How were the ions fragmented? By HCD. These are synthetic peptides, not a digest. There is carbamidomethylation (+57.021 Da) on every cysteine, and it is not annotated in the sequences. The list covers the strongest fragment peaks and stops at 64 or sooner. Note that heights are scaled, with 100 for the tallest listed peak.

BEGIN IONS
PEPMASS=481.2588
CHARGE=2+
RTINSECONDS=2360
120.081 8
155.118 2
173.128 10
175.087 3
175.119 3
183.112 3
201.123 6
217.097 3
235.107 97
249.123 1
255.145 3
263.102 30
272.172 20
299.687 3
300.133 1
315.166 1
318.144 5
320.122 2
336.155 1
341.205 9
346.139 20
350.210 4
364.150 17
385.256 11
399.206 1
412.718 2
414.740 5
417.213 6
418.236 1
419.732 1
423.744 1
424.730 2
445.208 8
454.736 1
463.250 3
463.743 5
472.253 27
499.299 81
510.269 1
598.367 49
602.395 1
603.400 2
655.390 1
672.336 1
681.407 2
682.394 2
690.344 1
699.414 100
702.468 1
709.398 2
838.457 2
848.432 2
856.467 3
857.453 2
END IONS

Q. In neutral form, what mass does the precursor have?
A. Multiplying (m/z − 1.00728) by 2 gives a neutral mass of 960.503 Da.

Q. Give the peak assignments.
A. [(120.081, "immonium F"), (173.128, "internal-TV-CO"), (175.119, "y1"), (183.112, "internal-TV-H2O"), (201.123, "internal-TV"), (235.107, "a2"), (249.123, "internal-FT"), (255.145, "y2-NH3"), (263.102, "b2"), (272.172, "y2"), (299.687, "y5++"), (315.166, "internal-TVN"), (336.155, "a3"), (341.205, "y6-H2O++"), (346.139, "b3-H2O"), (350.210, "y6++"), (364.150, "b3"), (385.256, "y3"), (414.740, "y7-H2O++"), (423.744, "y7++"), (445.208, "b4-H2O"), (472.253, "prec-H2O++"), (499.299, "y4"), (598.367, "y5"), (672.336, "b6-H2O"), (681.407, "y6-H2O"), (682.394, "y6-NH3"), (690.344, "b6"), (699.414, "y6")]

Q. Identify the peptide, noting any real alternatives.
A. DFTVNLPR
P(correct): 99%
Close rivals: -

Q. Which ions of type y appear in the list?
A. y1, y2, y3, y4, y5, y6 and y7.

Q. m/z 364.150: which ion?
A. Ion: b3. m/z: 364.150. Corresponds to the first 3 residues (DFT), charge 1+.